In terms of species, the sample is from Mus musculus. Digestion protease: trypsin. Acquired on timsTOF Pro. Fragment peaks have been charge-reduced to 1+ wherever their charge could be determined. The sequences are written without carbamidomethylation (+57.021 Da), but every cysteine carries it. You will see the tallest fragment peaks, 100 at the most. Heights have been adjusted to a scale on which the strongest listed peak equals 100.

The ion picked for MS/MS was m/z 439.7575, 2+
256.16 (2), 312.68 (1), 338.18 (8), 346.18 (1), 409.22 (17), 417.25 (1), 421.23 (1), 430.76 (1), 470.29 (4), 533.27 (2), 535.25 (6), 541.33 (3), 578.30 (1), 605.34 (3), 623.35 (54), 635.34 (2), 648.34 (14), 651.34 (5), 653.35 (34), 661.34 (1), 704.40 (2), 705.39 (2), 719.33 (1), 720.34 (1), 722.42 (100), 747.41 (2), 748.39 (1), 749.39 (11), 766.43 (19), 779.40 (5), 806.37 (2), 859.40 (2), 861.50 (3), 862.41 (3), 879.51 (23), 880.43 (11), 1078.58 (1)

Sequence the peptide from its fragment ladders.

The uncharged mass of the precursor at m/z 439.7575 (2+) is 877.500 Da.

Series: y; read from: C-terminus; start: water plus a proton (19.018):
y2 338.18: +319.16 = tentatively R + Y, order unknown
y3 409.22: +71.04 = A
y(n) 623.35: +214.13 = tentatively L/I + T, order unknown
y(n) 722.42: +99.07 = V
Intact peptide (MH+) less the final y ion: 156.09 = tentatively R, or G + V, order unknown

Take a proton (1.007) as the start and read the b series from the N-terminus:
b(n) 256.16: +255.15 = tentatively R + V, order unknown
b(n) 470.29: +214.13 = tentatively L/I + T, order unknown
b(n) 541.33: +71.04 = A
b(n) 704.40: +163.07 = Y
Gap between the last b ion and the whole peptide (MH+, less water): 156.10 = R

The steps fix <gap 156.09>V<gap 214.13>AYR, where a mass stands for residues that they leave open.

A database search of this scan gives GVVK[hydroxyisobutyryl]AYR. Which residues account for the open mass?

GV accounts for the 156.09 gap (calc. 156.090).
K[hydroxyisobutyryl] accounts for the 214.13 gap (calc. 214.132).
Peptide mass: 877.502 Da (calculated).

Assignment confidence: 90%
Marked peaks:
722.42 → y5+
623.35 → y4+
409.22 → y3+
338.18 → y2+
470.29 → b4+
605.34 → y4-H2O+
541.33 → b5+
705.39 → y5-NH3+
704.40 → b6+
256.16 → b3+